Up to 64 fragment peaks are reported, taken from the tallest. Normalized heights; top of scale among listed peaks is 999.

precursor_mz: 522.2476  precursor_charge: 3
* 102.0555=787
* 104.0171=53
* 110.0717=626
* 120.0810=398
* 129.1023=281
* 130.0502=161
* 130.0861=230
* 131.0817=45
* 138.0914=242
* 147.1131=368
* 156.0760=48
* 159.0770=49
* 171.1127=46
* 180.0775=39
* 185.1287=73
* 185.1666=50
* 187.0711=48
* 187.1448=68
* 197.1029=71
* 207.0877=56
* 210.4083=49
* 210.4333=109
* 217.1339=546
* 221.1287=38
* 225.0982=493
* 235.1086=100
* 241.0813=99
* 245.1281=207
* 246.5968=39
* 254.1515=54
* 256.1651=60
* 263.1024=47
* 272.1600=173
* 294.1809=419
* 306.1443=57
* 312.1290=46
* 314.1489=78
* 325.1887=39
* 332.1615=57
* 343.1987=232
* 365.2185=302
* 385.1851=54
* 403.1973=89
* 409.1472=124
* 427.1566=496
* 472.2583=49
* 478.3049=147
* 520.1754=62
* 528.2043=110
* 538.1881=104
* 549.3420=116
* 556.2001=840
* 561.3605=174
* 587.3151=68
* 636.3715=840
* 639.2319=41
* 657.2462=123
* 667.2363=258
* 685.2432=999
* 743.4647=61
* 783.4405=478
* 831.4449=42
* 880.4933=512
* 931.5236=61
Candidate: HSSDEEPFSALAFK
ID confidence: 0.99
PTMs: none
Chemical formula: C70H101N17O24
Theoretical neutral mass: 1563.7205 Da
From protein: Elongation factor G (fusA, P80868)
Observed mass: 1563.721 Da
Stretches of unproven order: H1-S2
Interpreted peaks:
ion	m/z
immonium E	102.0555
immonium H	110.0717
immonium F	120.0810
y1-H2O	129.1023
y1-NH3	130.0861
SA-CO internal	131.0817
y1	147.1131
SA internal	159.0770
AL internal	185.1287
a2	197.1029
b2-H2O	207.0877
PF-CO internal	217.1339
b2	225.0982
FS internal	235.1086
PF internal	245.1281
SAL-H2O internal	254.1515
ALA internal	256.1651
SAL internal	272.1600
y2	294.1809
FSA internal	306.1443
b3	312.1290
PFS-H2O internal	314.1489
PFS internal	332.1615
SALA internal	343.1987
y3	365.2185
PFSA internal	403.1973
b4-H2O	409.1472
b4	427.1566
y4	478.3049
a5	528.2043
b5-H2O	538.1881
y5	549.3420
b5	556.2001
PFSALA internal	587.3151
y6	636.3715
a6	657.2462
b6-H2O	667.2363
b6	685.2432
y7	783.4405
y8	880.4933

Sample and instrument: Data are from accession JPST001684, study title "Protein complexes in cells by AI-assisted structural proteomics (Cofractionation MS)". Organism(s): Bacillus subtilis subsp. subtilis str. 168. Conditions of this sample: strain: 168. Proteins were subjected to digestion with trypsin. Spectra were acquired on Q Exactive.